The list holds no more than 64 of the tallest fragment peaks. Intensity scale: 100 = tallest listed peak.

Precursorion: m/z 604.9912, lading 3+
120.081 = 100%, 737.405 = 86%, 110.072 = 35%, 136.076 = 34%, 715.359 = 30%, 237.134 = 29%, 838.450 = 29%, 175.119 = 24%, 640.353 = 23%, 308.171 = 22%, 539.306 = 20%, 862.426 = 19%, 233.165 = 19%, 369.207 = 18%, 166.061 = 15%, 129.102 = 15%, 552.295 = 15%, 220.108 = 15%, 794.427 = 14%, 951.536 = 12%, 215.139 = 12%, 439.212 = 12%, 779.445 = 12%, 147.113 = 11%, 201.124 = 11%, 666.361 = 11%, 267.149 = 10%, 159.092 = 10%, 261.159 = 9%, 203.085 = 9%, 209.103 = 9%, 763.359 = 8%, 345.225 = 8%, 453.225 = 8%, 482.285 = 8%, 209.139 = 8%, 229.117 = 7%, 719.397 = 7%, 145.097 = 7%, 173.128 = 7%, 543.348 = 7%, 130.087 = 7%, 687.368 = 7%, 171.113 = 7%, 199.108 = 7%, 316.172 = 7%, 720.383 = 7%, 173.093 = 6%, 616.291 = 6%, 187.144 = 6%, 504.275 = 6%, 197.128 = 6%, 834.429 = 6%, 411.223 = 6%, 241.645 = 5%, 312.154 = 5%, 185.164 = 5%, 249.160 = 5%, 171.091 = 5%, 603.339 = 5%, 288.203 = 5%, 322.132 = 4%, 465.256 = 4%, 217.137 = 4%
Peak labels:
* 110.07 = imm(H)
* 120.08 = imm(F)
* 136.08 = imm(Y)
* 171.11 = GL internal
* 175.12 = y1
* 187.14 = IT-28 internal
* 197.13 = IT-18 internal
* 199.11 = TP internal
* 203.09 = AM internal
* 209.10 = HA internal
* 209.14 = a2
* 215.14 = IT internal
* 220.11 = b4^2
* 233.17 = FI-28 internal
* 237.13 = b2
* 241.65 = y4^2
* 261.16 = FI internal
* 288.20 = y2
* 308.17 = b3
* 345.23 = y3
* 369.21 = y7^2
* 439.21 = b4
* 453.23 = HAML internal
* 465.26 = y4-17
* 482.29 = y4
* 539.31 = y5
* 552.30 = b5
* 640.35 = y6
* 687.37 = a6
* 715.36 = b6
* 719.40 = y7-18
* 720.38 = y7-17
* 737.41 = y7
* 834.43 = a7
* 838.45 = y8
* 862.43 = b7
* 951.54 = y9
Match: VHAMLYFITPTGHGLR
Probability: 0.99
Mods: none
Molecular formula: C84H129N23O20S
Calculated monoisotopic mass: 1811.9505 Da
Error: +0.7 ppm
Share of listed intensity explained: 76%
From protein: Neuronal-specific septin-3 (NCU02464, Q7RW14)
Species: Neurospora crassa
Order not shown by the fragments: V1-H2

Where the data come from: The sample was sourced from Neurospora crassa. Conditions of this sample: strain: FGSC 2489; genotype: wild type; medium: Vogel's salts, pre-grown on 2% sucrose; treatment: glucomannodextrins; dose: 2 mM; time: 2 minute. Enzyme used for proteolysis: trypsin. MS instrument: Q Exactive.